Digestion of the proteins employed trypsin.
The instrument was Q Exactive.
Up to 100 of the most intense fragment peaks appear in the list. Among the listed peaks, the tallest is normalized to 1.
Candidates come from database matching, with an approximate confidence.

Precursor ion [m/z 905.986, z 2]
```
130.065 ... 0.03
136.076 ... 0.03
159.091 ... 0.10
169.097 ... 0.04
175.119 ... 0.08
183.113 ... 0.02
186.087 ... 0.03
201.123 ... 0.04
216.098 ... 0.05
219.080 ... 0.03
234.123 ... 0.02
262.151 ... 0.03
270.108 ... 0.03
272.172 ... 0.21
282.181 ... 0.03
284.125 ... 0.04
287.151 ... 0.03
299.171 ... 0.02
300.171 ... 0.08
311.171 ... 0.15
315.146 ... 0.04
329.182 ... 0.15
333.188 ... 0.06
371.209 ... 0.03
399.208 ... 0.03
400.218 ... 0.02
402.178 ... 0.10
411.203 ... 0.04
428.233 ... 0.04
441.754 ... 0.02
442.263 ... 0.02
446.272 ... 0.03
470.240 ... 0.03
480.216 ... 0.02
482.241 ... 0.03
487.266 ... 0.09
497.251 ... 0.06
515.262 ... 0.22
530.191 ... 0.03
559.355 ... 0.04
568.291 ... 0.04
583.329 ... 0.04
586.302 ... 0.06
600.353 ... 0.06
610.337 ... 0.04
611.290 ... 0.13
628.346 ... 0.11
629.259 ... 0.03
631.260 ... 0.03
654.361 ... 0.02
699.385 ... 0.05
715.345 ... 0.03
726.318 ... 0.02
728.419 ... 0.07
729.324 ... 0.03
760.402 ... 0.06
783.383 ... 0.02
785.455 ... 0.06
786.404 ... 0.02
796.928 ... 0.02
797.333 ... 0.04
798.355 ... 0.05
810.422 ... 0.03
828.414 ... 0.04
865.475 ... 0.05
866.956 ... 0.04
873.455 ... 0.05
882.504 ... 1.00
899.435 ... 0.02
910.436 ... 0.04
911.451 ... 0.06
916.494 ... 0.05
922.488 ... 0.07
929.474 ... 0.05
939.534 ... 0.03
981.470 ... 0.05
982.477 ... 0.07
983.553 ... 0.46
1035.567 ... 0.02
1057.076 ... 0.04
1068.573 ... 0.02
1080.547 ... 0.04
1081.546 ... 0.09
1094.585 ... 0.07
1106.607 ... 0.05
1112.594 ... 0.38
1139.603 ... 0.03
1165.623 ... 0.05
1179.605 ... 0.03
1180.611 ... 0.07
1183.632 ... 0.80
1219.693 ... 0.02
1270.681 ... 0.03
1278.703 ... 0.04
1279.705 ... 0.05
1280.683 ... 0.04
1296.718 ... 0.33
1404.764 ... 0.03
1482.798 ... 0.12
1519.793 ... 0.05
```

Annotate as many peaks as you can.
- y8, 882.504
- y11, 1183.632
- y9, 983.553
- y10, 1112.594
- y12, 1296.718
- b4, 515.262
- b3-H2O, 311.171
- b3, 329.182
- y13, 1482.798
- b5, 628.346
- internal SQW, 402.178
- imm(W), 159.091
- a4, 487.266
- y1, 175.119
- internal WL, 300.171
- y10-H2O, 1094.585
- b4-H2O, 497.251
- y3, 333.188
- a5, 600.353
- y7, 785.455
- y11-H2O, 1165.623
- internal SQ, 216.098
- y8-NH3, 865.475
- y12-H2O isotope, 1279.705
- b6, 699.385
- b8, 929.474
- y5, 559.355
- b5-H2O, 610.337
- internal QW, 315.146
- y12-H2O, 1278.703
- internal QWL, 428.233
- b2, 201.123
- internal QW-CO, 287.151
- y2, 262.151
- internal WLA, 371.209
- y4, 446.272
- b7-H2O, 810.422
- y14-H2O++, 796.928
- b2-H2O, 183.113
- y8++, 441.754

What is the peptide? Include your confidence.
{"LSQWLAETPPELLASR": "99%"}

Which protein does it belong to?
Circularly permuted type 2 ATP-grasp protein (F7D13_05980, A0ABX6EI33, Methylocystis rosea), residues 25 to 40 (not unique: other genes encoding it, 1).

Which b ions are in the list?
b2, b3, b4, b5, b6 and b8.

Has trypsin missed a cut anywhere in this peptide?
No missed cleavages.

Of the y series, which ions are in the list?
y1, y2, y3, y4, y5, y7, y8, y9, y10, y11, y12 and y13.